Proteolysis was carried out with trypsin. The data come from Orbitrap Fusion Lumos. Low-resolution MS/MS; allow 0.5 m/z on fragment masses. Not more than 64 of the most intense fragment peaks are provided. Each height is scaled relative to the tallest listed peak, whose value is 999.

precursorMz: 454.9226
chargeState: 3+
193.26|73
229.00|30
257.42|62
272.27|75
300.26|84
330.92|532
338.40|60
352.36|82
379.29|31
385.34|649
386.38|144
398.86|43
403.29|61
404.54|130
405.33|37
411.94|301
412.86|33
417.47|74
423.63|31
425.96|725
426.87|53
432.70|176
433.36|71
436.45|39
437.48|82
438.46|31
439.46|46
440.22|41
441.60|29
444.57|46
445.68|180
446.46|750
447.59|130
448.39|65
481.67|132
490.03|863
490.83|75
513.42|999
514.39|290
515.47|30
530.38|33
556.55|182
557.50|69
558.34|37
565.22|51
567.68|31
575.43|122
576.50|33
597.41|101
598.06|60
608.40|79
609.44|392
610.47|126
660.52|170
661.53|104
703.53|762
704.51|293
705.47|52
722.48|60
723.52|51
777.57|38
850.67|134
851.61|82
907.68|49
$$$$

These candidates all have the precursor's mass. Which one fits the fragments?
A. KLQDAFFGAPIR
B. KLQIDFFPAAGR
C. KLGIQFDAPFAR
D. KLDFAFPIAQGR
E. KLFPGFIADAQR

A. A count of matched b and y ions gives 16 for A, 3 for B, 4 for C, 3 for D and 4 for E.

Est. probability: 98%
Annotated peaks: 385.34: y3, 193.26: y3++, 513.42: y5, 660.52: y6, 330.92: y6++, 404.54: y7++, 556.55: b5, 703.53: b6, 850.67: b7, 425.96: b7++, 907.68: b8, 490.03: b9++, 352.36: b6++ or b3-H2O, 386.38: y3 M+1, 514.39: y5 M+1, 557.50: b5 M+1, 704.51: b6 M+1, 851.61: b7 M+1